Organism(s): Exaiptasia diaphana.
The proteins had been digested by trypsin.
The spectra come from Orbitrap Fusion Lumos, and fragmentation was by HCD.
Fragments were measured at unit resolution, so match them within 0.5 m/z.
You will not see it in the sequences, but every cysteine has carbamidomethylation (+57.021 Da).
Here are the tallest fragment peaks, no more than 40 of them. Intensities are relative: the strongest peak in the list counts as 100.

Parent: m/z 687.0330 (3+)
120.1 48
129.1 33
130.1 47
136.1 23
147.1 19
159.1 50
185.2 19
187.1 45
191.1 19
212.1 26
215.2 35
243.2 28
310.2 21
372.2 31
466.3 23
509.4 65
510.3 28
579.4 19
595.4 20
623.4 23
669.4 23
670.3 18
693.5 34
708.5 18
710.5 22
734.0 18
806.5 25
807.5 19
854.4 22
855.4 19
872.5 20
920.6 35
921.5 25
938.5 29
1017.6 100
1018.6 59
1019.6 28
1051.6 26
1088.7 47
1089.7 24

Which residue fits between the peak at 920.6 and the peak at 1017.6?
The match is proline (P): gap 97.0, residue mass 97.1.

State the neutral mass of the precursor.
Neutral mass: 2058.077 Da; formula: (m/z − 1.00728) × 3.

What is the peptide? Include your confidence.
1. IEEINSWVAPNINLGVYK (prob. 0.99)

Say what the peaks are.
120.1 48 unknown
129.1 33 y1-H2O
130.1 47 unknown
136.1 23 imm(Y)
147.1 19 y1
159.1 50 imm(W)
185.2 19 unknown
187.1 45 unknown
191.1 19 unknown
212.1 26 unknown
215.2 35 a2
243.2 28 b2
310.2 21 y2
372.2 31 b3
466.3 23 y4
509.4 65 y9^2
510.3 28 unknown
579.4 19 y5
595.4 20 unknown
623.4 23 unknown
669.4 23 b6-NH3
670.3 18 unknown
693.5 34 y6
708.5 18 unknown
710.5 22 unknown
734.0 18 unknown
806.5 25 y7
807.5 19 unknown
854.4 22 b7-H2O
855.4 19 unknown
872.5 20 b7
920.6 35 y8
921.5 25 y8+i
938.5 29 unknown
1017.6 100 y9
1018.6 59 y9+i
1019.6 28 unknown
1051.6 26 unknown
1088.7 47 y10
1089.7 24 y10+i

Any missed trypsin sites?
Zero missed sites.

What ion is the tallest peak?
The peak at m/z 1017.6 is the ion y9, which here means the last 9 residues (PNINLGVYK), charge 1+.